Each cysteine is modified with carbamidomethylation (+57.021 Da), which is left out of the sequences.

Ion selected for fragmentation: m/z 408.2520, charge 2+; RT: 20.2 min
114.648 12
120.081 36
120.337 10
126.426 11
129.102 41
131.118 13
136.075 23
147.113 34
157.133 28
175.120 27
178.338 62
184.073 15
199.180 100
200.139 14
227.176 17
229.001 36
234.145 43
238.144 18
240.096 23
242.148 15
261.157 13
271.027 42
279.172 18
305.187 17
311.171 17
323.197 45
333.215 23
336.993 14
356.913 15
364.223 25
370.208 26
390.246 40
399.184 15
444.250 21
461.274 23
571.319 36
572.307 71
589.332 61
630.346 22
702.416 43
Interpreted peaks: 147.113 (y1 +K) | 234.145 (y2 +S) | 333.215 (y3 +V) | 461.274 (y4 +Q) | 589.332 (y5 +Q) | 702.416 (y6 +L) | 227.176 (b2 +LL) | 129.102 (y1-H2O) | 444.250 (y4-NH3) | 571.319 (y5-H2O) | 572.307 (y5-NH3) | 199.180 (a2) | 370.208 (LQQ internal)
Candidates, best first:
* LLQQVSK [0.99]
Formula: C36H66N10O11 | Theoretical neutral mass: 814.4913 Da | Mass error: -2.2 ppm | Matched intensity: 46% | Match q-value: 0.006 | Residues the ladder does not order: none

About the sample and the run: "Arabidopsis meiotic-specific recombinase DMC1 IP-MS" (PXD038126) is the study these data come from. The material is from Arabidopsis thaliana. The sample: treatment: anti-FLAG immunoprecipitation. The digesting enzyme was trypsin. Mass spectrometer Orbitrap Fusion Lumos, fragmentation HCD.